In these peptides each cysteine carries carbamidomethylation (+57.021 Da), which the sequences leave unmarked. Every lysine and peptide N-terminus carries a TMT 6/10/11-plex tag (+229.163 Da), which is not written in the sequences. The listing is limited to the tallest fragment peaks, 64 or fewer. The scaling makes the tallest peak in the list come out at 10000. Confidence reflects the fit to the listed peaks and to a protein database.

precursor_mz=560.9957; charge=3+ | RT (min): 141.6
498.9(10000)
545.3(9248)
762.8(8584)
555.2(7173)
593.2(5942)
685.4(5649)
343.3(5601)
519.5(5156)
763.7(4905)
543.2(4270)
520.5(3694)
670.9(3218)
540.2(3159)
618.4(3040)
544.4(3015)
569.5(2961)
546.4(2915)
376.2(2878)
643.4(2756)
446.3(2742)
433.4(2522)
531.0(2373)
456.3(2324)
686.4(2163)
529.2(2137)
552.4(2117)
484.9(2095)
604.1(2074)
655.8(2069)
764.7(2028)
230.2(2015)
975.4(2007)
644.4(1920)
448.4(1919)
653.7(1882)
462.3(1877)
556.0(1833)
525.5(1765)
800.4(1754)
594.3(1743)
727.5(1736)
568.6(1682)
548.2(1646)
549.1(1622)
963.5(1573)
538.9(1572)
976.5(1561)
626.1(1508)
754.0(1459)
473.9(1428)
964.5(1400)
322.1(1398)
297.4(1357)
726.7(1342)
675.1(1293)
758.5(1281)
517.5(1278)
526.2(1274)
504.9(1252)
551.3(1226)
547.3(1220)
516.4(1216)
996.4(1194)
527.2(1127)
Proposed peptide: LLHLGCNVVIASR, probability 99%
Molecular formula: C71[13C]4H130N21[15N]O19S | Bonds covered: 10 of 12 | Termini: one end was not made by the enzyme
Identified fragments:
498.9(10000) none
545.3(9248) y5
762.8(8584) none
555.2(7173) precursor-H2O³⁺
593.2(5942) b3
685.4(5649) none
343.3(5601) b1
519.5(5156) b7²⁺
763.7(4905) none
543.2(4270) none
520.5(3694) none
670.9(3218) none
540.2(3159) none
618.4(3040) b9²⁺
544.4(3015) none
569.5(2961) none
546.4(2915) y5+i
376.2(2878) none
643.4(2756) none
446.3(2742) y4
433.4(2522) none
531.0(2373) none
456.3(2324) b2
686.4(2163) none
529.2(2137) none
552.4(2117) none
484.9(2095) none
604.1(2074) none
655.8(2069) none
764.7(2028) none
230.2(2015) none
975.4(2007) y9
644.4(1920) none
448.4(1919) none
653.7(1882) none
462.3(1877) b6²⁺
556.0(1833) none
525.5(1765) none
800.4(1754) none
594.3(1743) b3+i
727.5(1736) none
568.6(1682) none
548.2(1646) none
549.1(1622) none
963.5(1573) none
538.9(1572) none
976.5(1561) y9+i
626.1(1508) none
754.0(1459) b12²⁺
473.9(1428) none
964.5(1400) none
322.1(1398) none
297.4(1357) b3²⁺
726.7(1342) none
675.1(1293) b10²⁺
758.5(1281) y7
517.5(1278) none
526.2(1274) none
504.9(1252) none
551.3(1226) none
547.3(1220) none
516.4(1216) none
996.4(1194) none
527.2(1127) none

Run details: Origin (species): Rattus norvegicus. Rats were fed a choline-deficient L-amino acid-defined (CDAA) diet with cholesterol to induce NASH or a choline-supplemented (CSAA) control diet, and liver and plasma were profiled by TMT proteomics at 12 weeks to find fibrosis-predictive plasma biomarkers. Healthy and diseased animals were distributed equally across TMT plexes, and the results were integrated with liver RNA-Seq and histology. Experimental condition: strain: Han Wistar (RjHan:WI); time: 12 weeks on diet; diet: CDAA and CSAA animals mixed in one TMT plex. Digestion of the proteins employed trypsin. Instrument: Orbitrap Fusion Lumos (fragmentation by CID). MS2 resolution: low (0.5 m/z tolerance).